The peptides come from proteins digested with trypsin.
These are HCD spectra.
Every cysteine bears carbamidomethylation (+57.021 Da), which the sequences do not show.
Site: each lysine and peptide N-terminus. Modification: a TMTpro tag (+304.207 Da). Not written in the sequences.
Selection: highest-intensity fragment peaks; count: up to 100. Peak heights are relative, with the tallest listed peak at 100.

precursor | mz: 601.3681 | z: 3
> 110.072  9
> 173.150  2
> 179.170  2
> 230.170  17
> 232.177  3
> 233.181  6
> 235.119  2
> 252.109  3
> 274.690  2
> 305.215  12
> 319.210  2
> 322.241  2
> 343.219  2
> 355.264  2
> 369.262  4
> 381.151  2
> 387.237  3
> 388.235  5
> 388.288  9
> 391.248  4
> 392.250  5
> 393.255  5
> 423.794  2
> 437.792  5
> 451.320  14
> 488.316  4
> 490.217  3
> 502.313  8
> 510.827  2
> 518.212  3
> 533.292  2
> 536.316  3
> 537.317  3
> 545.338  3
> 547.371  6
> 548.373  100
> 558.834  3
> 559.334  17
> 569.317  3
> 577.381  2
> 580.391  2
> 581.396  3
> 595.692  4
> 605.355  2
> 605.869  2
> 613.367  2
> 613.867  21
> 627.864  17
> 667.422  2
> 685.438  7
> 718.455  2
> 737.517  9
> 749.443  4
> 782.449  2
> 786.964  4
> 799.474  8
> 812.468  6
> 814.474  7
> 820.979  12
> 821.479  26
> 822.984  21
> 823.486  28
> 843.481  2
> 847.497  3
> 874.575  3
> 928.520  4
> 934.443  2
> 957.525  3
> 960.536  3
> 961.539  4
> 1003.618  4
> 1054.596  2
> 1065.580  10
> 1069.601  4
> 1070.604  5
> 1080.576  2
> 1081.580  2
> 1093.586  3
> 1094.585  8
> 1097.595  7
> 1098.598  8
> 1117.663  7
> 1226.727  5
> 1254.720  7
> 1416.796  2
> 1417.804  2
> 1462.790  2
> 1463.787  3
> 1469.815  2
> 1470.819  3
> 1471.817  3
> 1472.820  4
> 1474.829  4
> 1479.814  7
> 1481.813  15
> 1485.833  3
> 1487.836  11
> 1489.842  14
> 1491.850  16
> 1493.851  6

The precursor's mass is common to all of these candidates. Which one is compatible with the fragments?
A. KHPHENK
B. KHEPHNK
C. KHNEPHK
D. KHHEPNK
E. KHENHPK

Answer E: KHENHPK.

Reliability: 0.99
Peaks accounted for: 451.320 y(1); 548.373 y(2); 274.690 y(2)++; 685.438 y(3); 343.219 y(3)++; 799.474 y(4); 928.520 y(5); 1065.580 y(6); 533.292 y(6)++; 737.517 b(1); 369.262 b(1)++; 874.575 b(2); 437.792 b(2)++; 1003.618 b(3); 502.313 b(3)++; 1117.663 b(4); 559.334 b(4)++; 1254.720 b(5); 627.864 b(5)++; 667.422 y(3)-H2O; 782.449 y(4)-NH3; 1226.727 a(5); 595.692 precursor-NH3+++; 381.151 internal HEN; 518.212 internal HENH; 110.072 Imm-H; 305.215 tag ion